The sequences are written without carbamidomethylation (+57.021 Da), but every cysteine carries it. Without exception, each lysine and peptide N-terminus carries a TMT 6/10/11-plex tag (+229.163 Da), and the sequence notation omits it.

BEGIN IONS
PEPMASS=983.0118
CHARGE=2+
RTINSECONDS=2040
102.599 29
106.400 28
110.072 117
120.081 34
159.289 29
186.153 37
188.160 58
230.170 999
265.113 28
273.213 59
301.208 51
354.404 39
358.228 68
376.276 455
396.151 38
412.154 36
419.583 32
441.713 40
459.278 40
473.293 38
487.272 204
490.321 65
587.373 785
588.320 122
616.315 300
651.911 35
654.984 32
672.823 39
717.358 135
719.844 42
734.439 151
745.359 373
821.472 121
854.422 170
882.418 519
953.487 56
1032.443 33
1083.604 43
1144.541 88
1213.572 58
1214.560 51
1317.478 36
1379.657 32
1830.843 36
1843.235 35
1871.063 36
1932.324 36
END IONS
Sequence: AGEEEHVYSFPNK (confidence 99%)
Modifications: only the fixed ones | Theoretical neutral mass: 1964.0045 Da | Precursor mass error: +2.3 ppm | Explained intensity: 86% | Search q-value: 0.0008 | Protein: Paxillin (Pxn, Q8VI36) | Protein's organism: Mus musculus | Residues whose order the peaks leave open: V7-Y8
Fragment assignments:
230.170	intact tag
587.373	y3
882.418	b6
376.276	y1
745.359	b5
616.315	b4
487.272	b3
854.422	a6
734.439	y4
717.358	a5
588.320	a4
821.472	y5
110.072	H immonium
1144.541	b8
358.228	b2
490.321	y2
273.213	a1
1213.572	b9-18
301.208	b1
1083.604	y7
441.713	b6^2
459.278	a3
473.293	y2-17
396.151	int(EEH)
120.081	F immonium

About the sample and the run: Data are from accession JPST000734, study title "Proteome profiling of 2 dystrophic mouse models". Taxonomy: Mus musculus. Digestion protease: trypsin. Precursors were fragmented using HCD; instrument: Q Exactive.